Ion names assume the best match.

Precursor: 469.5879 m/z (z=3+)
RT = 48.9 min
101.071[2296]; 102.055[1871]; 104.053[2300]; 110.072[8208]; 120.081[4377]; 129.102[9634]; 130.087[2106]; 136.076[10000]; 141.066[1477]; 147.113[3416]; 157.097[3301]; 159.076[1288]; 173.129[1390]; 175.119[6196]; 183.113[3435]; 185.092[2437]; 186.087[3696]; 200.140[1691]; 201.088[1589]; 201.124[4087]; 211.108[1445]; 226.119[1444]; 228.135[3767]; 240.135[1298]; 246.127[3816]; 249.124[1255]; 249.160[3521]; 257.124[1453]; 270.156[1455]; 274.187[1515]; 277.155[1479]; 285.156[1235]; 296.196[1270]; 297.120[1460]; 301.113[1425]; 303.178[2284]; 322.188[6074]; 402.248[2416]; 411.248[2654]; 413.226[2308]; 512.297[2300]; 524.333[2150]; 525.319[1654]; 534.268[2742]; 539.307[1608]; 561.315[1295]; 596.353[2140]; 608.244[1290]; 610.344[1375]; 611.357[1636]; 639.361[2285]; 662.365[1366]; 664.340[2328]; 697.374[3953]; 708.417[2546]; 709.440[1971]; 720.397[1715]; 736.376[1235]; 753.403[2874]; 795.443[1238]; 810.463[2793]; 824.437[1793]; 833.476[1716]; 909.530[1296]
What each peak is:
y1 175.119
y3 303.178
y4 402.248
y5 539.307
y5(2+) 270.156
y6 610.344
y7 697.374
y8 810.463
y9 909.530
b2 185.092
a2 157.097
a3 285.156
internal VAG 228.135
Imm-Q 101.071
Imm-H 110.072
Sequence: SPQGQVLSAHVAGR, probability 0.99
Mods: none
Formula: C59H99N21O19
Theoretical neutral mass: 1405.7426 Da
Mass error: -0.5 ppm
Backbone bonds with an ion: 9 of 13
Protein match: MHD domain-containing protein (DPMN_120221, A0A9D4GK08)
Location: 184-197
Measured neutral mass: 1405.742 Da
Specificity: one end was not made by the enzyme

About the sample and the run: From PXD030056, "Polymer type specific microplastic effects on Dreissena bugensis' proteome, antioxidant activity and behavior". The sample under study is from Dreissena rostriformis bugensis. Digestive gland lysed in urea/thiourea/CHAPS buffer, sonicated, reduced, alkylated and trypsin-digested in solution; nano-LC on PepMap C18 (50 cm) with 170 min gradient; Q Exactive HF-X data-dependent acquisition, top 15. Experimental condition: material: digestive gland. Protein digestion was performed with trypsin. Instrument used: Q Exactive HF-X.